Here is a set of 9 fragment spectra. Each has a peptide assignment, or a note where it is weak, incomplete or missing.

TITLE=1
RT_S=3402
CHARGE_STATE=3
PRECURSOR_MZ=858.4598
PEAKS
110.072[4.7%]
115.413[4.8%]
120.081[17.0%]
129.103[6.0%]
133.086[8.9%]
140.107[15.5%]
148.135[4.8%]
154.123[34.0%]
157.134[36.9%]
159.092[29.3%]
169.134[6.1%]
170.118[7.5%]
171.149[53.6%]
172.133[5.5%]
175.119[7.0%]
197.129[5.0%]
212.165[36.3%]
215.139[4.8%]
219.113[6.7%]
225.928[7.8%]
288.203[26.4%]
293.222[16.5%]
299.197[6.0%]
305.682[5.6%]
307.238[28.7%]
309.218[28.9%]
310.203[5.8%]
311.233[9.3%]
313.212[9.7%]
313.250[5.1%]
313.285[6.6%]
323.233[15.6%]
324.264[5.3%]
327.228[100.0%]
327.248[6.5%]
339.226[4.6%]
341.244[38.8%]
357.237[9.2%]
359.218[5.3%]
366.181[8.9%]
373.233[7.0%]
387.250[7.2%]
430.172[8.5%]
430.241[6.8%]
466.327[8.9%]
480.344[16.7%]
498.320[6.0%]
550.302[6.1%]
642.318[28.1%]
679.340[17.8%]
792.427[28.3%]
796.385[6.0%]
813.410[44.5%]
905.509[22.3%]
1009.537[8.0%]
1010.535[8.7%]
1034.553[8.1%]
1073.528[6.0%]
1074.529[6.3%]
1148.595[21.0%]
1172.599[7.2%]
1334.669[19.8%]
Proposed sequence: TKKVDNELNPVWNEILEFDLR isolated at M+1, moderate; alternatively TKKVDN(+0.98)ELNPVWNEILEFDLR, very weak; alternatively TKKVDNELN(+0.98)PVWNEILEFDLR, very weak
Species: Mus musculus
Marked peaks for the first candidate:
159.092,W immonium
792.427,y6
288.203,y2
905.509,y7
1148.595,y9
1334.669,y10
679.340,y5
120.081,F immonium
430.172,int(WNE)
1034.553,y8
175.119,y1
550.302,y4

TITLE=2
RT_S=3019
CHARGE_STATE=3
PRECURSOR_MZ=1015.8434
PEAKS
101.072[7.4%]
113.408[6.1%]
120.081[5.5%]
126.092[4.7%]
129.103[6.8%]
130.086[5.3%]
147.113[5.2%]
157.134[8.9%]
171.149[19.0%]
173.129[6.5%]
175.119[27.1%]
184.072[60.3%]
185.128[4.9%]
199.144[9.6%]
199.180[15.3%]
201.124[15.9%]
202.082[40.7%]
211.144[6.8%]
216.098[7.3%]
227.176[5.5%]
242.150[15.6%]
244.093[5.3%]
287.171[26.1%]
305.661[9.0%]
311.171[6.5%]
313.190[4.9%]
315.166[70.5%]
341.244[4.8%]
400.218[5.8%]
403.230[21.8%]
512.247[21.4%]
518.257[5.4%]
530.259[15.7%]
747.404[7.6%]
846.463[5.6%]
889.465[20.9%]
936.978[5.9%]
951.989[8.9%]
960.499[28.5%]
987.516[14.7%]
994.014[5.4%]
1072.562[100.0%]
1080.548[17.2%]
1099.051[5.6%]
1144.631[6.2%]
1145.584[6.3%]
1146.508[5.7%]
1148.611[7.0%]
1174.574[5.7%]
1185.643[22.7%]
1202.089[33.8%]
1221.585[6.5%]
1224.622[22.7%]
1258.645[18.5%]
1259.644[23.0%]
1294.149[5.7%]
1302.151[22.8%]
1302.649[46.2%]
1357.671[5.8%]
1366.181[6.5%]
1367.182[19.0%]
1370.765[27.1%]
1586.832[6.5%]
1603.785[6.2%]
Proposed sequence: (+43.01)-SALQSINEWASQTTDGKLPEVTKDVER, strong
Chemical formula: C129H209N37O48 | Bonds covered: 17 of 26 | Species: Mus musculus | Order taken from the database: S1-A2, N7-E8, S11-T13, T14-D15, G16-K17, P19-E20, T22-K23, V25-E26
Marked peaks:
1072.562,y9
315.166,b3
184.072,b2-H2O
1302.649,y23++ M+1
202.082,b2
1202.089,y21++
175.119,y1
1370.765,y12
287.171,a3
1302.151,y23++
1185.643,y10
403.230,y3
512.247,b5-H2O
1258.645,y22++
1080.548,y19++
201.124,int(SI)
530.259,b5
242.150,int(LQ)
987.516,y18++
157.134,int(AL-CO)
951.989,y17++
747.404,y6
101.072,Q immonium
216.098,int(QS)
211.144,int(LP)
1586.832,y14
173.129,int(SI-CO)
1366.181,y24++
1357.671,y24-NH3++
400.218,int(ALQS)
846.463,y7
518.257,y4
244.093,int(NE)
185.128,int(AL)

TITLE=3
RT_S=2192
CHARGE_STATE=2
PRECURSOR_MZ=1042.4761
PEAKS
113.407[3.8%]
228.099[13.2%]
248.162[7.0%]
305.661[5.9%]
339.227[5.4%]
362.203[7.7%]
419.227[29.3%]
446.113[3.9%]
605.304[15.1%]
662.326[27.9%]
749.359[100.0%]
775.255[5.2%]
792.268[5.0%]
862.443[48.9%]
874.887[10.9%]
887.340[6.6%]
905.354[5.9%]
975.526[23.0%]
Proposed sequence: ENC(+57.02)AM(+15.99)TSMLPALSGQ(+0.98)VETK, weak; alternatively ENC(+57.02)AMTSM(+15.99)LPALSGQ(+0.98)VETK, very weak
Marked peaks for the first candidate:
749.359,y7
862.443,y8
662.326,y6
605.304,y5
248.162,y2
792.268,b7-H2O

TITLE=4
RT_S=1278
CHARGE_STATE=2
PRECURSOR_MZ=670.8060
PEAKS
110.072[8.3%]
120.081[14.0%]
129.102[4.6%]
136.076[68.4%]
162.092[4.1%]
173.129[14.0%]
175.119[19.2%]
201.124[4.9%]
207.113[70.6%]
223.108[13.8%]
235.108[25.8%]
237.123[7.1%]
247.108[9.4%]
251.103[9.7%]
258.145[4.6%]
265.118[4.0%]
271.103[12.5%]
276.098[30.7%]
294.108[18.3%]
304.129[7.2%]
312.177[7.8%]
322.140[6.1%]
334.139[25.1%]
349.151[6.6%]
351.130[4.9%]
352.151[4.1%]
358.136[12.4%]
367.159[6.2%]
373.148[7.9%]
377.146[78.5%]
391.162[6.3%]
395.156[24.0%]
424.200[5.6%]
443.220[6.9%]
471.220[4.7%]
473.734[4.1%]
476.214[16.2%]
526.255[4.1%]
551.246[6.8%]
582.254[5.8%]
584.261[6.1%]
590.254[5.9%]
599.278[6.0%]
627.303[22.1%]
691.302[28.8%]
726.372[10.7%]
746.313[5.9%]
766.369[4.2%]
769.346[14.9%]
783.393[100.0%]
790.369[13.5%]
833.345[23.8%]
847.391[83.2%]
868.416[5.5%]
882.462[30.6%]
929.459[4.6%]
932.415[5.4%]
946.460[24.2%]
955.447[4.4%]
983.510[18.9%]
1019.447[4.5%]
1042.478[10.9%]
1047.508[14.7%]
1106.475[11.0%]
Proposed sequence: (+43.01)-SYTVGVTM(+15.99)MHR, moderate; alternatively (+43.01)-SYTVGVTMM(+15.99)HR, very weak
Species: Mus musculus
Marked peaks for the first candidate:
783.393,y7-CH4SO
847.391,y7
377.146,b3-H2O
136.076,Y immonium
276.098,b2-H2O
882.462,y8-CH4SO
691.302,y5
946.460,y8
395.156,b3
627.303,y5-CH4SO
175.119,y1
983.510,y9-CH4SO
294.108,b2
476.214,b4-H2O
1047.508,y9
173.129,int(TV-CO)
790.369,y6
726.372,y6-CH4SO
247.108,int(YT-H2O)
110.072,H immonium
312.177,y2
237.123,int(YT-CO)
443.220,y3
551.246,b5
367.159,a3
590.254,y4
424.200,y7++
201.124,int(TV)
258.145,int(TVG)
473.734,y8++
526.255,y4-CH4SO
265.118,int(YT)

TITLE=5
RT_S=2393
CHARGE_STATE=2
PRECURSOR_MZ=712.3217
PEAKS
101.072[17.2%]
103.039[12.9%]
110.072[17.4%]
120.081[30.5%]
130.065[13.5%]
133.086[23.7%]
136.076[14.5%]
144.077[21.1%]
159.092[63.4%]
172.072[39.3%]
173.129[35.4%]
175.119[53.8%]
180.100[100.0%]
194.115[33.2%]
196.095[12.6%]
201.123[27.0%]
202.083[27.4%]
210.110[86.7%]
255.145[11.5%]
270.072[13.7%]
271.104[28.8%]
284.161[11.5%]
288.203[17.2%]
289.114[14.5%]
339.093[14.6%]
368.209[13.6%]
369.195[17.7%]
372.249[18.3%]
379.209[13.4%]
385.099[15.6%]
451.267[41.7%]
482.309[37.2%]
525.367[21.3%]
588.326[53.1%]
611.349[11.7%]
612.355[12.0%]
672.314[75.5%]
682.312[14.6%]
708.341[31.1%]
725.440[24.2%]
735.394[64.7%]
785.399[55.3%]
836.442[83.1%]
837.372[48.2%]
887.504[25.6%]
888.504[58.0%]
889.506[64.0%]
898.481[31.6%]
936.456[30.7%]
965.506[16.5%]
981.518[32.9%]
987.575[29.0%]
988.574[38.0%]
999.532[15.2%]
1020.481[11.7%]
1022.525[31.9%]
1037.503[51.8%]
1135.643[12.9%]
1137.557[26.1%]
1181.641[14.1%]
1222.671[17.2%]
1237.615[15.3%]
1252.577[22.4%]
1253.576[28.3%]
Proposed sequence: (+43.01)-QDDWTFHYLR, moderate
Marked peaks:
836.442,y6
735.394,y5
159.092,W immonium
175.119,y1
588.326,y4
451.267,y3
172.072,b1
1022.525,y7
120.081,F immonium
1253.576,y9 M+1
1137.557,y8
1252.577,y9
144.077,a1
110.072,H immonium
288.203,y2
101.072,Q immonium
385.099,b3-NH3
136.076,Y immonium
270.072,b2-NH3

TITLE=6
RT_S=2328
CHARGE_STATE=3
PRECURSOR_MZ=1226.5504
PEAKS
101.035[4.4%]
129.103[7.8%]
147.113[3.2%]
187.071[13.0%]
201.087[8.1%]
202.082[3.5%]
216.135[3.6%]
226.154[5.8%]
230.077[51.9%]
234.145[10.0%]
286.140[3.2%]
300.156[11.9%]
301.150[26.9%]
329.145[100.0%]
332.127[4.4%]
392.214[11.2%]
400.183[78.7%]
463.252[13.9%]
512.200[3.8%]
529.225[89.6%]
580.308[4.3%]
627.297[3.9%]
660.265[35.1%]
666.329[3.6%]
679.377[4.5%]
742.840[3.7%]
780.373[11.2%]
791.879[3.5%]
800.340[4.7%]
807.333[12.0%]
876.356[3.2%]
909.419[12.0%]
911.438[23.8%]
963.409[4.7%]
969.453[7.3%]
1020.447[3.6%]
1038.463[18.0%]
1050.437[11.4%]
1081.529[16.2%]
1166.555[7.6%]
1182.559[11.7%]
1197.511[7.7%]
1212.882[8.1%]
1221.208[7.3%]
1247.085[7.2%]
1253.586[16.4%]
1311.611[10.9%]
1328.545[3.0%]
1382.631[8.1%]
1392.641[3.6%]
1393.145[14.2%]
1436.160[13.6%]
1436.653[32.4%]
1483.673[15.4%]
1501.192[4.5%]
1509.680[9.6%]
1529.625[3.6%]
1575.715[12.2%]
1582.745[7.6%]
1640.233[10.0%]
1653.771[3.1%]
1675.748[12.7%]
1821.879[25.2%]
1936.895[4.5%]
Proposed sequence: (+43.01)-GEVAEMFSYEESNPKDPAAVTESKEESTEASASK, strong
Chemical formula: C153H237N39O64S | Bonds covered: 24 of 33 | Species: Mus musculus | Order taken from the database: Y9-N13, P14-K15, P17-A18, S27-E29, S31-A32
Marked peaks:
329.145,b3
529.225,b5
400.183,b4
230.077,b2
660.265,b6
1436.653,y27++ M+1
301.150,a3
1821.879,y18
911.438,y18++
1038.463,y10
1253.586,y12
1081.529,y21++
1483.673,y14
463.252,y5
1436.160,y27++
807.333,b7
909.419,y9
300.156,int(EVA)
392.214,y4
780.373,y8
234.145,y2
1509.680,y28++
201.087,int(AE)
1382.631,y13
129.103,y1-H2O
1582.745,y15
1166.555,y11
226.154,int(PK)
1936.895,y19
332.127,int(AEM)
101.035,b1
580.308,int(PKDPAA)
627.297,y12++
1020.447,y10-H2O
216.135,y2-H2O
1392.641,y26++
791.879,y15++
202.082,a2
876.356,b8-H2O
147.113,y1
1653.771,y16

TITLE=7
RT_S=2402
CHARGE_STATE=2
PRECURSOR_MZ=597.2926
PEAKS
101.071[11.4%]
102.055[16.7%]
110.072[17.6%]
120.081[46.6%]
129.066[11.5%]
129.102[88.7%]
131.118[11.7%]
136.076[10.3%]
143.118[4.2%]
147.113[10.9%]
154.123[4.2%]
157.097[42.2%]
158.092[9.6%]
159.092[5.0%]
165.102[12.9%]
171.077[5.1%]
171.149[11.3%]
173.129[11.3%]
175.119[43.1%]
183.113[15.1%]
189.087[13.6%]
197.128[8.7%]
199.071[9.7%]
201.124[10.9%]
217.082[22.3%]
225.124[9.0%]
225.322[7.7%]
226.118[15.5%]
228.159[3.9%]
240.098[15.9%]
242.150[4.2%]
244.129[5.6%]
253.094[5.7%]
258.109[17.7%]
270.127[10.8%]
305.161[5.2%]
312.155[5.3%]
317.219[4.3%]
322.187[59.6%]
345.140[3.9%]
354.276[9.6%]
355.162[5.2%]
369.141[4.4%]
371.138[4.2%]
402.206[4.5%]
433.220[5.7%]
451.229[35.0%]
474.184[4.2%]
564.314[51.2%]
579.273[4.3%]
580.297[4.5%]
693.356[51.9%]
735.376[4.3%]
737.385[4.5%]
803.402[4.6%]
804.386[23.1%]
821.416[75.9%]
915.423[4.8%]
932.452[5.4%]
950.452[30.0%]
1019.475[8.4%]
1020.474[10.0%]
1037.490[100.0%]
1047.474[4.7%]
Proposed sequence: (+43.01)-LSEQELEFR, strong
Chemical formula: C51H80N14O19 | Bonds covered: 8 of 8 | Species: Mus musculus | Order taken from the database: none
Marked peaks:
1037.490,y8
129.102,a1
821.416,y6
322.187,y2
693.356,y5
564.314,y4
120.081,F immonium
175.119,y1
157.097,b1
451.229,y3
950.452,y7
804.386,y6-NH3
217.082,int(SE)
258.109,int(EQ)
102.055,E immonium
240.098,int(EQ-H2O)
226.118,b2-H2O
189.087,int(SE-CO)
101.071,Q immonium
1020.474,b8 M+1
199.071,int(SE-H2O)
158.092,y1-NH3
1019.475,b8
433.220,y3-H2O
244.129,b2
932.452,y7-H2O
355.162,b3-H2O
305.161,y2-NH3
803.402,y6-H2O
402.206,y6-H2O++
474.184,int(SEQE)
345.140,int(SEQ)

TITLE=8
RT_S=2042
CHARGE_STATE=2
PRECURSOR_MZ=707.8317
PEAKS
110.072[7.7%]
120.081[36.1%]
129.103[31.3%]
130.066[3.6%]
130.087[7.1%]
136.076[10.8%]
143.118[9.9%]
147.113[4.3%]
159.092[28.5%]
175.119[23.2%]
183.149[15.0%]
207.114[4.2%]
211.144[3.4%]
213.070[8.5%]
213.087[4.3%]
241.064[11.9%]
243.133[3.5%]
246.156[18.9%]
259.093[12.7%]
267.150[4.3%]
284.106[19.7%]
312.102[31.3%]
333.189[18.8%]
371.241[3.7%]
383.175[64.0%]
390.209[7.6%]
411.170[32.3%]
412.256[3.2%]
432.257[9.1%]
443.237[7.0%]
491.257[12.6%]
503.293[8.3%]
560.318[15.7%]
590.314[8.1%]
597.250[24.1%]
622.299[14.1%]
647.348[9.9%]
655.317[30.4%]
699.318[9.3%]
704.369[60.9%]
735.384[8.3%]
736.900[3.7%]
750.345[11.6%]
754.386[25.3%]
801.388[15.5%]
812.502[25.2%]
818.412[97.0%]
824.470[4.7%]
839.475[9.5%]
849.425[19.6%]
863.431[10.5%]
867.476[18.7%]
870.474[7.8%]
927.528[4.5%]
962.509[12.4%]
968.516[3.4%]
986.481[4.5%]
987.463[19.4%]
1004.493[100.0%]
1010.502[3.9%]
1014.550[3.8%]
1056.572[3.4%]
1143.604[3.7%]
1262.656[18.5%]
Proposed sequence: C(+39.99)PAVWNGSGAVSAR, moderate
Marked peaks:
1004.493,y10
818.412,y9
383.175,a4
704.369,y8
411.170,b4
312.102,b3
159.092,W immonium
597.250,b5
175.119,y1
284.106,a3
987.463,y10-NH3
246.156,y2
333.189,y3
560.318,y6
801.388,y9-NH3
241.064,b2
647.348,y7
699.318,parent-NH3++
432.257,y4
213.070,a2
503.293,y5
986.481,y10-H2O

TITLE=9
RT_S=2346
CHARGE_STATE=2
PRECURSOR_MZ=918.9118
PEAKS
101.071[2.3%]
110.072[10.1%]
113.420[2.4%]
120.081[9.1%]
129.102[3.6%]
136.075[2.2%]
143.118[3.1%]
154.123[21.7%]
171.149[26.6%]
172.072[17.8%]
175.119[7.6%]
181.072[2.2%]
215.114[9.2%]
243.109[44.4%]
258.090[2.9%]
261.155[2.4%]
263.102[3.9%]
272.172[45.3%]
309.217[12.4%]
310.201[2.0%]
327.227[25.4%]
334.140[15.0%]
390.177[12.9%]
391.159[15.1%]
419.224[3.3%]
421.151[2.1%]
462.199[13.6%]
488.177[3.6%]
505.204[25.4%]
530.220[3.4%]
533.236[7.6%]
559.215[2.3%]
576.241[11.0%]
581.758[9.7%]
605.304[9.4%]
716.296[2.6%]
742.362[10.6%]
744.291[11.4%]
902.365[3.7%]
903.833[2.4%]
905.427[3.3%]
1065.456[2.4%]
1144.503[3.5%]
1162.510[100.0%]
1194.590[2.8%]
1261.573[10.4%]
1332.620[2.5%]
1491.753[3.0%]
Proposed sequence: (+43.01)-AGAFDAVPC(+57.02)YHWSAGGK, strong
Chemical formula: C82H113N23O24S | Bonds covered: 12 of 16 | Species: Mus musculus | Order taken from the database: A1-G2, S13-A14, G15-K17
Marked peaks:
1162.510,y10
243.109,b3
505.204,b5
172.072,b2
391.159,int(GAFD)
334.140,int(AFD)
390.177,b4
744.291,int(PC(+57.02)YHW)
576.241,b6
742.362,y7
1261.573,y11
110.072,H immonium
581.758,y10++
605.304,y6
215.114,a3
120.081,F immonium
533.236,y9++
263.102,int(FD)
129.102,y1-H2O
1144.503,y10-H2O
419.224,y5
905.427,y8
258.090,int(PC(+57.02))
1332.620,y12
261.155,y3
1065.456,y9
136.075,Y immonium
421.151,int(PC(+57.02)Y)

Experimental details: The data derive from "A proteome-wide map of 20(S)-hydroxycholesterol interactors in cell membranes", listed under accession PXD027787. Taxon: Mus musculus. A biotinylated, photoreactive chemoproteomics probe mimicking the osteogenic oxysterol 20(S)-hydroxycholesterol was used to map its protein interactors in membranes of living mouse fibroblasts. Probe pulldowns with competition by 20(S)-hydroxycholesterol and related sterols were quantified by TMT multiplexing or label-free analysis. Recorded for this sample: strain: NIH3T3; material: cell lysate; extract: biotinylated 20(S)-hydroxycholesterol probe pulldown. The peptides come from proteins digested with trypsin. Frag. method: HCD.